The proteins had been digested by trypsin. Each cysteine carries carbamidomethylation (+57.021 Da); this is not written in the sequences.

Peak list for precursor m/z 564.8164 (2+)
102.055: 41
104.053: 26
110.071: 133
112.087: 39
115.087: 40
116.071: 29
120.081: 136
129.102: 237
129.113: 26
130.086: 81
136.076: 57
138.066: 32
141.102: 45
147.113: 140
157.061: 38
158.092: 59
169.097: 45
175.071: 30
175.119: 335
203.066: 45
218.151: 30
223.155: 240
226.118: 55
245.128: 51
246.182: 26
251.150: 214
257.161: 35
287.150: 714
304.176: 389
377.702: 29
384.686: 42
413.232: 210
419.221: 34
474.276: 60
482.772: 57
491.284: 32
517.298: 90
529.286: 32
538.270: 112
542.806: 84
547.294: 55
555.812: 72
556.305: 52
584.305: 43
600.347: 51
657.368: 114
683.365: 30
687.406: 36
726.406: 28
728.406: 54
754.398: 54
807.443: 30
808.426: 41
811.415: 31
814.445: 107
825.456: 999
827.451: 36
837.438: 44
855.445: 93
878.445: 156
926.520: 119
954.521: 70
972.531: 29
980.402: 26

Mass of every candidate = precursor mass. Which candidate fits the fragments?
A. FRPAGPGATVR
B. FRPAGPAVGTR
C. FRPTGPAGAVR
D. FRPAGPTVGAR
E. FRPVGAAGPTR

The peptide is FRPAGPGATVR (A). For the b and y ions, the match counts are 14 for A, 10 for B, 8 for C, 10 for D and 7 for E.

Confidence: 0.99
Peak annotations:
112.087,R-NH3 immonium
120.081,F immonium
129.113,R immonium
141.102,int(PA-CO)
158.092,y1-NH3
169.097,int(PA)
175.119,y1
226.118,int(PAG)
257.161,y2-NH3
287.150,b2-NH3
304.176,b2
377.702,b8 2+
413.232,y9 2+
419.221,b9-H2O 2+
482.772,y10-NH3 2+
491.284,y10 2+
529.286,b5
555.812,precursor-H2O 2+
556.305,precursor-NH3 2+
600.347,y6
657.368,y7
683.365,b7
726.406,a8
728.406,y8
754.398,b8
807.443,y9-H2O
808.426,y9-NH3
825.456,y9
827.451,a9
837.438,b9-H2O
855.445,b9
926.520,a10
954.521,b10